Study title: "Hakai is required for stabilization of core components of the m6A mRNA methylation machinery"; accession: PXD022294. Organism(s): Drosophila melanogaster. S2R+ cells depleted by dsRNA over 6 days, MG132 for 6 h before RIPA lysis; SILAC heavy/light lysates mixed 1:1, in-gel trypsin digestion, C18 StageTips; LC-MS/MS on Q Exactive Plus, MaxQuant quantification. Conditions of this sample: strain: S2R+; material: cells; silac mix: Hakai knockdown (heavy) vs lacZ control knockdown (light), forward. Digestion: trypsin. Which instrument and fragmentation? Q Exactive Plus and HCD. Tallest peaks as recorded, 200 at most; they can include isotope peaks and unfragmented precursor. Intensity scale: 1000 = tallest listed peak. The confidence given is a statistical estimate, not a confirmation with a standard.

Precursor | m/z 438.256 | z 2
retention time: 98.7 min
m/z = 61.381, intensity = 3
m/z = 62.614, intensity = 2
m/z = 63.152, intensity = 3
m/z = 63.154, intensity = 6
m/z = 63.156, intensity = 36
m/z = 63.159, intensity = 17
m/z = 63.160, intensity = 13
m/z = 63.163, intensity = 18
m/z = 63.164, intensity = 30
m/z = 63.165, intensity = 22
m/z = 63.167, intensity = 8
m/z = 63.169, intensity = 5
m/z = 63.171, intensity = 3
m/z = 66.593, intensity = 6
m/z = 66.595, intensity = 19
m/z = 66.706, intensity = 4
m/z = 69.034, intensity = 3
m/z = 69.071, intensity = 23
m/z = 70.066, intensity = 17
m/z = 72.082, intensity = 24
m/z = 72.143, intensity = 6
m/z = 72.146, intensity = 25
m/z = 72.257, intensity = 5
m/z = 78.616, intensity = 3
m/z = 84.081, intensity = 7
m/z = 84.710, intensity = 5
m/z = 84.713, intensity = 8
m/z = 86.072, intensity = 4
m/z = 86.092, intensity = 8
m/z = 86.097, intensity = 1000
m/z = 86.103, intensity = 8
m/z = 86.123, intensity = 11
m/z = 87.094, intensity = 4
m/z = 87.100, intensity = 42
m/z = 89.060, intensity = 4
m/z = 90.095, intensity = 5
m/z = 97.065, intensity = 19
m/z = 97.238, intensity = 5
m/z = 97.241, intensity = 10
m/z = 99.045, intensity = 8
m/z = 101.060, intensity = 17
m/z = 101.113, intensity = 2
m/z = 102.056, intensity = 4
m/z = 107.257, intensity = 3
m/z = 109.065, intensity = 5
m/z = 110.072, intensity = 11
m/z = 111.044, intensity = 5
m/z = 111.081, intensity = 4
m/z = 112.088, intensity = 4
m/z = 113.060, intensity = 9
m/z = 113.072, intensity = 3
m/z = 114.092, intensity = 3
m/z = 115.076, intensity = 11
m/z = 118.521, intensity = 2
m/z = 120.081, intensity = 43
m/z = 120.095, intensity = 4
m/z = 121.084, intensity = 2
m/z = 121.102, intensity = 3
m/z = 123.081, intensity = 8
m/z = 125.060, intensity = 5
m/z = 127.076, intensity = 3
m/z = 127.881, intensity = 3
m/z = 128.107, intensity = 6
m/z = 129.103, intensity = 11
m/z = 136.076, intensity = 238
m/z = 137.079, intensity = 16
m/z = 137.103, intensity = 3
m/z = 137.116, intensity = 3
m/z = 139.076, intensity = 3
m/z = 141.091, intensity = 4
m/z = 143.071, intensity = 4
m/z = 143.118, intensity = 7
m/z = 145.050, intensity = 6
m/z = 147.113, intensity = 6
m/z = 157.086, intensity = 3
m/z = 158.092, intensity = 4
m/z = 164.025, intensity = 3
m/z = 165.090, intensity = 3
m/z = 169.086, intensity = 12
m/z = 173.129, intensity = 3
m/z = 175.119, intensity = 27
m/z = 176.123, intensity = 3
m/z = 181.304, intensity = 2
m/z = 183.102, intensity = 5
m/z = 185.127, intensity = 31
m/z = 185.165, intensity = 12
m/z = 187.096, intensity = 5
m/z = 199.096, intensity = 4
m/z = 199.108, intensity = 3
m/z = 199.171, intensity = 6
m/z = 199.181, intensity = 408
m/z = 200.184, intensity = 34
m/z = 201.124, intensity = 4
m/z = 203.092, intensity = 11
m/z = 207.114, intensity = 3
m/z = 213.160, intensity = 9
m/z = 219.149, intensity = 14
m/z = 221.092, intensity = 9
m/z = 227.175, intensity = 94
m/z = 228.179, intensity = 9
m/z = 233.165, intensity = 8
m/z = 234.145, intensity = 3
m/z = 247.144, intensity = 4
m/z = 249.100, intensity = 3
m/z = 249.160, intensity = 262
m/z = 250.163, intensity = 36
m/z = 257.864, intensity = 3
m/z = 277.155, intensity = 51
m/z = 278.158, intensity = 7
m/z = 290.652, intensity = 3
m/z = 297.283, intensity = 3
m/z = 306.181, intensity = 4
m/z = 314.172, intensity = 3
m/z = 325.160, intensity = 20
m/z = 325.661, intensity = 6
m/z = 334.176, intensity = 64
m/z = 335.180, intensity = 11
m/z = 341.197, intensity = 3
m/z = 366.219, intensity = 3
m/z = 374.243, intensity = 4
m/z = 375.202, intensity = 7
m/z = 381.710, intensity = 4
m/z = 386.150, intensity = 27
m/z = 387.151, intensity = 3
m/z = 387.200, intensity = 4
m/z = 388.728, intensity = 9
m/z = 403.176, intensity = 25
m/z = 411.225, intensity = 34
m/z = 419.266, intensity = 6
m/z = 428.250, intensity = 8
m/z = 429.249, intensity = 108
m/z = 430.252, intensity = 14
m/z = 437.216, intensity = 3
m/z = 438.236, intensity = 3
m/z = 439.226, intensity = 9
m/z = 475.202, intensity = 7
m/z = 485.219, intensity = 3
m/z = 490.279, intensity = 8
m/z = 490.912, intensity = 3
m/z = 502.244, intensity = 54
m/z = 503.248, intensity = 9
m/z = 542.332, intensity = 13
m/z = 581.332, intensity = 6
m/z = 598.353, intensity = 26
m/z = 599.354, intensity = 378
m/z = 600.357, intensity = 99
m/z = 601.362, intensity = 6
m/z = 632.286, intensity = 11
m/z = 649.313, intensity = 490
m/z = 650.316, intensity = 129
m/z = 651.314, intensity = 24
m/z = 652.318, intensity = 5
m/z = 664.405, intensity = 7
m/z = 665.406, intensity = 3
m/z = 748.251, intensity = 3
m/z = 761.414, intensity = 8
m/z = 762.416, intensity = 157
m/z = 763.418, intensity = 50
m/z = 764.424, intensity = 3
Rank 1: IYGLPFR[Label:13C(6)15N(4)]
Confidence in the match: near certain
Next best: none
Formula: C37[13C]6H64N6[15N]4O9
Explained intensity: 54%
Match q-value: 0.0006
Source protein: Dynein light intermediate chain (Dlic, Q9VZ20)
Observed mass: 874.497 Da
Residues whose order the peaks leave open: P5-F6
Labelled peaks: 70.066: imm(P); 86.097: imm(L/I); 120.081: imm(F); 121.084: imm(F) iso1; 136.076: imm(Y); 137.079: imm(Y) iso1; 185.127: y1; 221.092: internal YG; 249.160: a2; 250.163: a2 iso1; 277.155: b2; 278.158: b2 iso1; 306.181: a3; 334.176: b3; 335.180: b3 iso1; 381.710: y6++; 429.249: y3; 430.252: y3 iso1; 542.332: y4; 599.354: y5; 600.357: y5 iso1; 601.362: y5 iso2; 762.416: y6; 763.418: y6 iso1; 764.424: y6 iso2